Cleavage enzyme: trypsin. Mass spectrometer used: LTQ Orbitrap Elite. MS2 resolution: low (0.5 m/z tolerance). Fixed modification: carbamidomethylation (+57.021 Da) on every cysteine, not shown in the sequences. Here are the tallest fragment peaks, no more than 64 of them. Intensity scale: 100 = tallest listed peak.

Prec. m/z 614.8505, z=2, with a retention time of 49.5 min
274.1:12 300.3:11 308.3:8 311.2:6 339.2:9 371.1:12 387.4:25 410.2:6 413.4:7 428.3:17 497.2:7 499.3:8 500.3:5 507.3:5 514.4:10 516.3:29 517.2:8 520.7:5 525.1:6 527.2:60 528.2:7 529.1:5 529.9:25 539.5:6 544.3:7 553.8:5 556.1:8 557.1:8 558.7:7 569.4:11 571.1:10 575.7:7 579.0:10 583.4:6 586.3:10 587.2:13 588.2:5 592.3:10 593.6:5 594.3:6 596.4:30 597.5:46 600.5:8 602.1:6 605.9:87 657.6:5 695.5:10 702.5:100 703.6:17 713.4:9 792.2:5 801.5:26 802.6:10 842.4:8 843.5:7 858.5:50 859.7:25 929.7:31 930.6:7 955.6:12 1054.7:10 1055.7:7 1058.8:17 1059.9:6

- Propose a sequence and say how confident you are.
  AVEAGVSVELVR
Est. probability: 99%

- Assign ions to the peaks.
  y2 = 274.1, y3 = 387.4, y4 = 516.3, y6 = 702.5, y7 = 801.5, y8 = 858.5, y9 = 929.7, y10 = 1058.8, y10^2+ = 529.9, b3 = 300.3, b4 = 371.1, b5 = 428.3, b6 = 527.2, b8 = 713.4, b9 = 842.4, b10 = 955.6, b11 = 1054.7, b5-H2O = 410.2, b7-H2O = 596.4, b8-H2O = 695.5, p-H2O^2+ = 605.9, y4 13C = 517.2, b6 13C = 528.2, y6 13C = 703.6, y7 13C = 802.6, y8 13C = 859.7, y9 13C = 930.6, b11 13C = 1055.7, y10 13C = 1059.9

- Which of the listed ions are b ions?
  b3, b4, b5, b6, b8, b9, b10 and b11.

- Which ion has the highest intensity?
  For m/z 702.5, the assignment is y6: the last 6 residues (SVELVR), charge 1+.

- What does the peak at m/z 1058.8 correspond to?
  m/z 1058.8 is due to y10, that is, the last 10 residues (EAGVSVELVR), charge 1+.

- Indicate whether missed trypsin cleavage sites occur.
  The peptide contains none.